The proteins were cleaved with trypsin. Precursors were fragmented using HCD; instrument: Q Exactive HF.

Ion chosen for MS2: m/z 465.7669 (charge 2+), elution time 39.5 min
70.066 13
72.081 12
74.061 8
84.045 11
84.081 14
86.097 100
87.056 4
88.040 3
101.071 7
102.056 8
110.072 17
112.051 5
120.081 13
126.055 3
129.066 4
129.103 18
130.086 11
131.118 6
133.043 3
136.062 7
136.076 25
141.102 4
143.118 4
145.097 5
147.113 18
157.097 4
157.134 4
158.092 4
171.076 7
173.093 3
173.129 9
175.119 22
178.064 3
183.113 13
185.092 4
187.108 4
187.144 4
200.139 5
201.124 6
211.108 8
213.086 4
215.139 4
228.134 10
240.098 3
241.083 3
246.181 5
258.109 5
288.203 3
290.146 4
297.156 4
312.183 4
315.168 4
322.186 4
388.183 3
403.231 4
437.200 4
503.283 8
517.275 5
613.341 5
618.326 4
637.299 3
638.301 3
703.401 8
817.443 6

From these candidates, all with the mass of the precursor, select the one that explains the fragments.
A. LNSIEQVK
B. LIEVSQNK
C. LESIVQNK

Answer: A

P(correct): 0.99
Fragment ions:
72.08 imm(V)
84.05 imm(E-H2O)
84.08 imm(K-NH3)
86.10 imm(L/I)
87.06 imm(N)
101.07 imm(Q)
102.06 imm(E)
129.10 y1-H2O
130.09 y1-NH3
147.11 y1
200.14 a2
211.11 b2-NH3
228.13 b2
246.18 y2
297.16 b3-H2O
315.17 b3
503.28 y4
703.40 y6
817.44 y7